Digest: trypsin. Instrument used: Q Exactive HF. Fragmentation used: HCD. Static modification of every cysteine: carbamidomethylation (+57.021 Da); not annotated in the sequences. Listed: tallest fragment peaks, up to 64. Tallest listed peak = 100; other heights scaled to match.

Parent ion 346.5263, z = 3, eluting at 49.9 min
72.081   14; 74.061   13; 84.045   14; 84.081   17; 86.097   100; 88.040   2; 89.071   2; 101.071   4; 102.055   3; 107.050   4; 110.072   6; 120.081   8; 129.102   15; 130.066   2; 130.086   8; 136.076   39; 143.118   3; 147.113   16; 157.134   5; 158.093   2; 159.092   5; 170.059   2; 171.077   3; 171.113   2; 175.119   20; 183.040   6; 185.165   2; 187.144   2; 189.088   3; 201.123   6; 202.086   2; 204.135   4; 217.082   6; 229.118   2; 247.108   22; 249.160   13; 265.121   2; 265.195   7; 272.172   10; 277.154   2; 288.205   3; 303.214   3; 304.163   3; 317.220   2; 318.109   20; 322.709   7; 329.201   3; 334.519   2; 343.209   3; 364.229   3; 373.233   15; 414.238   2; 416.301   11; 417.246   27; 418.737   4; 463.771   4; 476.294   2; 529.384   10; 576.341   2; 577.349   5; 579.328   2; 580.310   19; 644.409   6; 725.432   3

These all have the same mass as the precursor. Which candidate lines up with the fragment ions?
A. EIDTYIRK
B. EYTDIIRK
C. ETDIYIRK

Option B.

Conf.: 0.99
Matched peaks: 147.113 (y1), 74.061 (y1²⁺), 303.214 (y2), 416.301 (y3), 529.384 (y4), 265.195 (y4²⁺), 644.409 (y5), 322.709 (y5²⁺), 373.233 (y6²⁺), 129.102 (y1-H2O), 130.086 (y1-NH3), 364.229 (y6-H2O²⁺), 102.055 (a1), 265.121 (a2), 189.088 (TD-CO internal), 201.123 (DI-CO internal), 217.082 (TD internal), 229.118 (DI internal), 84.045 (immonium E-H2O), 84.081 (immonium K-NH3), 86.097 (immonium L/I), 88.040 (immonium D), 136.076 (immonium Y)